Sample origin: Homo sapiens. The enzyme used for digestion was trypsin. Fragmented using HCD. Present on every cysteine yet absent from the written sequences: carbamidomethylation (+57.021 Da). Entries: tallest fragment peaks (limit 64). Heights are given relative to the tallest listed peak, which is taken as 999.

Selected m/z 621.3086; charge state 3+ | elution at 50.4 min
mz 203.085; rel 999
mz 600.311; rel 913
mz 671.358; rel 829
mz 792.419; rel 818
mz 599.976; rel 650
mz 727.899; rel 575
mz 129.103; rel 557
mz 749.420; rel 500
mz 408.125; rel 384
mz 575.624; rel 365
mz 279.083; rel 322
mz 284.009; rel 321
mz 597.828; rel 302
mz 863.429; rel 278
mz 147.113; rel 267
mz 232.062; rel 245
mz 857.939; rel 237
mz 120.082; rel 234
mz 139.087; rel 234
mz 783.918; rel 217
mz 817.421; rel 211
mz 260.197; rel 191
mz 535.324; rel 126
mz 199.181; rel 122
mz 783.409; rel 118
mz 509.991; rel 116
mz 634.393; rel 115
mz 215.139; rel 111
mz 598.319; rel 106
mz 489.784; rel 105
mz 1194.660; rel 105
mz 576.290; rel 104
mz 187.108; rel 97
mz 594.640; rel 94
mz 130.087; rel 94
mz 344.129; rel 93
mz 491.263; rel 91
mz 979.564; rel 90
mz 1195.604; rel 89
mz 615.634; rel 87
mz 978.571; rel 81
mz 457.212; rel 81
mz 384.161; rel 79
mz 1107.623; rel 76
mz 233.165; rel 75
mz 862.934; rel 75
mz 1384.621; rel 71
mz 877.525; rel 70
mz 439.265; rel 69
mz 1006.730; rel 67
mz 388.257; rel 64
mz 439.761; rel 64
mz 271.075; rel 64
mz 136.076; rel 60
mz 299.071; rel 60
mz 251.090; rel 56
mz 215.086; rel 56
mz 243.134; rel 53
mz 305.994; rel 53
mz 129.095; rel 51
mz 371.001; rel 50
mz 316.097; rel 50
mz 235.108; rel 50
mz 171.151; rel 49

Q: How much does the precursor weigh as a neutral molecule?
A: 1860.904 Da, obtained as 3 × (m/z − 1.00728).

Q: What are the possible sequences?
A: M(+15.99)MEIFSETKDVFQLK
Assignment confidence: 90%
Alternative assignments: MM(+15.99)EIFSETKDVFQLK - 5%
Same sequence; the site is what is uncertain.

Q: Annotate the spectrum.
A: immonium F (120.082) | y1-18 (129.103) | y1-17 (130.087) | y1 (147.113) | b2-64 (215.086) | int EI-28 (215.139) | int FS (235.108) | int EI (243.134) | a2 (251.090) | y2 (260.197) | b2 (279.083) | b3-64 (344.129) | y3 (388.257) | b3 (408.125) | y7^2 (439.265) | b4-64 (457.212) | y8^2 (489.784) | y4 (535.324) | y10^2 (597.828) | precursor-64^3 (599.976) | precursor-64^3+i (600.311) | precursor-17^3 (615.634) | y5 (634.393) | y11^2 (671.358) | y12^2 (727.899) | y6 (749.420) | y13-18^2 (783.409) | y13-17^2 (783.918) | y13^2 (792.419) | y14^2 (857.939) | y7 (877.525) | y8 (978.571) | y9 (1107.623)

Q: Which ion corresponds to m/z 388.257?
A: Identity of m/z 388.257: y3 - the last 3 residues (QLK), charge 1+.

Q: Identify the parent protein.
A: Meiotic nuclear division protein 1 homolog (MND1, Q9BWT6), residues 16 to 30.